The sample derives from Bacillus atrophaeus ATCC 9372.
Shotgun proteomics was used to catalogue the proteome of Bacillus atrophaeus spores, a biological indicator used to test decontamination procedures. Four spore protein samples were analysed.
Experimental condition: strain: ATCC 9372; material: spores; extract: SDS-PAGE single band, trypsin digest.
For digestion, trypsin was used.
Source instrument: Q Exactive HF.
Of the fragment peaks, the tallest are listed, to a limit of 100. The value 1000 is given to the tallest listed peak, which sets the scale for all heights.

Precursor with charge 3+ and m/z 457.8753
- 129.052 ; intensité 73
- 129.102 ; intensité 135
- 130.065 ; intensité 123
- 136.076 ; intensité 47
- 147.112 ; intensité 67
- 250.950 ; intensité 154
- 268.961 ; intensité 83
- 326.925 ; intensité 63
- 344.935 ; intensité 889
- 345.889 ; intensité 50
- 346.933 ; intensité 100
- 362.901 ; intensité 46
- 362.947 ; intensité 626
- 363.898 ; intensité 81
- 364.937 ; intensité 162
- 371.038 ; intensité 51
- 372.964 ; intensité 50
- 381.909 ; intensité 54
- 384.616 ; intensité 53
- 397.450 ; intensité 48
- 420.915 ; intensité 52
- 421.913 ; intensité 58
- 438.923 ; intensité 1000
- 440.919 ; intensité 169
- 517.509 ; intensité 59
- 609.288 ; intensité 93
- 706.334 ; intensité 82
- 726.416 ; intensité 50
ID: KTM[Oxidation]SDSPDFAEK
Estimated probability: 90%
Elemental formula: C57H90N14O23S | Calculated mass: 1370.6024 Da | Mass error: +1.2 ppm | Bond coverage: 3 of 11 | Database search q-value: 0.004 | Neutral mass: 1370.604 Da
Matched peaks:
147.112,y1
609.288,y5
706.334,y6
129.102,y1-H2O